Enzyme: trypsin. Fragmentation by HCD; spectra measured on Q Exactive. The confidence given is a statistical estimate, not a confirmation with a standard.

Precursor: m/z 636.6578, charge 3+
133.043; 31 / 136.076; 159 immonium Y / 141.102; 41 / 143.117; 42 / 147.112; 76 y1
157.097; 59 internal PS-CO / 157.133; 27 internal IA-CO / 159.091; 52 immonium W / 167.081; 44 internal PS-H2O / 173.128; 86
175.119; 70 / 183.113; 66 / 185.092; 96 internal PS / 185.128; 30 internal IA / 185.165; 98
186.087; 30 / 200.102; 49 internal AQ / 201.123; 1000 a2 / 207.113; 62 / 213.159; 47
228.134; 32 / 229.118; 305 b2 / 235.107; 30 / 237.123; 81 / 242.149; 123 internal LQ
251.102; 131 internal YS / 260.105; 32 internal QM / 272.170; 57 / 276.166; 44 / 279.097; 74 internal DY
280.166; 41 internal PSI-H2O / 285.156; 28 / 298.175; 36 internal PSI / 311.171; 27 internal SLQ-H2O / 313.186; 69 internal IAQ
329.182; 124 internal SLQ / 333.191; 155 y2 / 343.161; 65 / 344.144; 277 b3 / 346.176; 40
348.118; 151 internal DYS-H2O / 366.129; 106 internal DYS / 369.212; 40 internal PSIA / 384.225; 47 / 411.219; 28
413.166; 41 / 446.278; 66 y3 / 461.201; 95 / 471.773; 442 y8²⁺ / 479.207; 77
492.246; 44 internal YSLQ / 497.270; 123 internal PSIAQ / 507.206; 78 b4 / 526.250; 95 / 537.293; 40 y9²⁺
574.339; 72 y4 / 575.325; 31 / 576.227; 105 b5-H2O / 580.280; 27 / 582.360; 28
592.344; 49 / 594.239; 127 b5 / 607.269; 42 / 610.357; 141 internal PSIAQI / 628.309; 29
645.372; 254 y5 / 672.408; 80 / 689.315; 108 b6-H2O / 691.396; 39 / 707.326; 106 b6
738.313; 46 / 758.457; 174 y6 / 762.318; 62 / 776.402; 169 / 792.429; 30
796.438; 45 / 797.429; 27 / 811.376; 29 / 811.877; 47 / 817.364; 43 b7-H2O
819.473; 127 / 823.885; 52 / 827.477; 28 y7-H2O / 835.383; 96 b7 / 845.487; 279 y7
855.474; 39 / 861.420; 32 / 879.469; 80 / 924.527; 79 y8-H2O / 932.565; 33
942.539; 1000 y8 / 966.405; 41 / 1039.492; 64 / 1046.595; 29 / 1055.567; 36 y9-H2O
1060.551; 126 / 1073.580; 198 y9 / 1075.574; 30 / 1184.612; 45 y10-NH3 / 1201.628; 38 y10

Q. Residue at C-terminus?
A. K (lysine).

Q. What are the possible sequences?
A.
* DLDYSLQMPSIAQIWK (99%)